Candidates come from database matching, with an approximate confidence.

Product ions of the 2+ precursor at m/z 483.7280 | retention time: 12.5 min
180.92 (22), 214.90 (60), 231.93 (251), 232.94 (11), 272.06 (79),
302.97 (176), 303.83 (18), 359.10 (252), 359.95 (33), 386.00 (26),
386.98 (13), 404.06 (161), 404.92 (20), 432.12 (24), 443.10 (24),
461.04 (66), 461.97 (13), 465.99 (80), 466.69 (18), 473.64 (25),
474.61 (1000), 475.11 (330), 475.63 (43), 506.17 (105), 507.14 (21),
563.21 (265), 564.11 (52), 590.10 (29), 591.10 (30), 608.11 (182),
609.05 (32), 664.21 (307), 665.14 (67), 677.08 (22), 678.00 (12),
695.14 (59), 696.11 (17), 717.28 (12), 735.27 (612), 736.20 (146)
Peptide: CQATGFSPR
Confidence: 0.99
Not ruled out: n/a
Modified residues: none | Formula: C40H63N13O13S | Intensity explained: 88% | Measured neutral mass: 965.441 Da | Order taken from the database: P8-R9
Identified fragments: y2 at 272.06, y3 at 359.10, y4 at 506.17, y5 at 563.21, y6 at 664.21, y7 at 735.27, y8²⁺ at 432.12, b2 at 231.93, b3 at 302.97, b4 at 404.06, b5 at 461.04, b6 at 608.11, b7 at 695.14, y7-H2O at 717.28, b2-NH3 at 214.90, b4-H2O at 386.00, b5-H2O at 443.10, b6-H2O at 590.10, b6-NH3 at 591.10, b7-H2O at 677.08, prec-H2O²⁺ at 474.61, y3 iso1 at 359.95, b4 iso1 at 404.92, b5 iso1 at 461.97, y4 iso1 at 507.14, y5 iso1 at 564.11, b6 iso1 at 609.05, y6 iso1 at 665.14, b7-H2O iso1 at 678.00, b7 iso1 at 696.11, y7 iso1 at 736.20

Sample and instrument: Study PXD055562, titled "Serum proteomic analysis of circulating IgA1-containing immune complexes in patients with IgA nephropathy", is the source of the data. The sample was obtained from Homo sapiens. Proteins were digested with trypsin. Spectra were acquired on LTQ Orbitrap Velos. Expect fragment mass errors of up to 0.5 m/z.